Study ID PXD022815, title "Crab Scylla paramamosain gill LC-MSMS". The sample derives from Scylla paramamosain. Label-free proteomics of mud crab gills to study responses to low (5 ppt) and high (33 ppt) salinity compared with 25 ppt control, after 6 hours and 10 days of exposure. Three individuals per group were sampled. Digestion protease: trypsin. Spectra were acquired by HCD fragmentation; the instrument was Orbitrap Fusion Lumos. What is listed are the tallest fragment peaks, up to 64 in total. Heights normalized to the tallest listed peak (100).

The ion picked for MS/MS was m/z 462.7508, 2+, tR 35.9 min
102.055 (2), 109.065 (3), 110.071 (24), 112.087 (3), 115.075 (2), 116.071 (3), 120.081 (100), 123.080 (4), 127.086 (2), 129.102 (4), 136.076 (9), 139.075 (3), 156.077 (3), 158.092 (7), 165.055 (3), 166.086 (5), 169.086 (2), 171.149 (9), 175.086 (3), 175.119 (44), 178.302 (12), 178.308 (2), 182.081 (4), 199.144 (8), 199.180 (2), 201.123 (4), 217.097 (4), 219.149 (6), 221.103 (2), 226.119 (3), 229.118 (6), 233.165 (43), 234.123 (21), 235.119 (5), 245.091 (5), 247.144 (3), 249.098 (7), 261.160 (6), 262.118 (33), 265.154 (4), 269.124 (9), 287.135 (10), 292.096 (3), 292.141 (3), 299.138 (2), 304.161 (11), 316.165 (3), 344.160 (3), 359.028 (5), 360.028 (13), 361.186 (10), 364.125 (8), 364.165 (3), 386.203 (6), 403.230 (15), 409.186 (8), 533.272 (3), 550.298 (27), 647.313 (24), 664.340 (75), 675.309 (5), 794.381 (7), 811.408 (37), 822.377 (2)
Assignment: LFNFVER [99%]
Modified residues: none
Formula: C44H65N11O11
Calculated monoisotopic mass: 923.4865 Da
Error: +0.6 ppm
Matched intensity: 72%
Bond coverage: 6 of 6
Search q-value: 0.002
Protein match: Alpha-2-macroglobulin (a2m, S6DEP8)
Taxon: Scylla paramamosain
Observed mass: 923.487 Da
Assignments: 102.055 immonium E, 112.087 immonium R-NH3, 120.081 immonium F, 158.092 y1-NH3, 175.119 y1, 201.123 VE-CO internal, 219.149 FV-CO internal, 229.118 VE internal, 233.165 a2, 234.123 FN-CO internal, 247.144 FV internal, 261.160 b2, 262.118 FN internal, 287.135 y2-NH3, 304.161 y2, 361.186 NFV internal, 386.203 y3-NH3, 403.230 y3, 409.186 FNF internal, 533.272 y4-NH3, 550.298 y4, 647.313 y5-NH3, 664.340 y5, 794.381 y6-NH3, 811.408 y6